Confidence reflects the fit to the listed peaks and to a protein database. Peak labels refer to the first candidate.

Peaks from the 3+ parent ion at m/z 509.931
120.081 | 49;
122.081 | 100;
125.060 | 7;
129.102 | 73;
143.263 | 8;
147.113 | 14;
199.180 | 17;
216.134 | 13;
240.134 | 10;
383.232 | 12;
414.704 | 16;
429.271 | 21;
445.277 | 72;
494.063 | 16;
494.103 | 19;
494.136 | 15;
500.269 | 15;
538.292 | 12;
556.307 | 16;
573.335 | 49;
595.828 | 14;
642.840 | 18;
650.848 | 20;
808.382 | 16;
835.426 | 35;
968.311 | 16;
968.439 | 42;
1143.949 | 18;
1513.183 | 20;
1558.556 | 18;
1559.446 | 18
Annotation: 147.113 (y1 +K) | 445.277 (y4 +AQV) | 573.335 (y5 +Q) | 835.426 (y7 +DF) | 216.134 (b2 +SK) | 808.382 (b7) | 129.102 (y1-H2O) | 556.307 (y5-NH3) | 120.081 (imm F)
Ranked matches:
1. SKTQFTDFQAQVK | 99%
PTMs: none | Elemental formula: C68H106N18O22 | Theoretical neutral mass: 1526.7729 Da | Intensity explained: 43% | Order taken from the database: S1-K2, T3-T6, A10-V12

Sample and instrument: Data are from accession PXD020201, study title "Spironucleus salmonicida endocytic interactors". The sample was sourced from Spironucleus salmonicida. The sample: extract: native anti-HA co-immunoprecipitation eluate. Peptides were generated by digestion with trypsin. Note that the instrument was Orbitrap Fusion Lumos.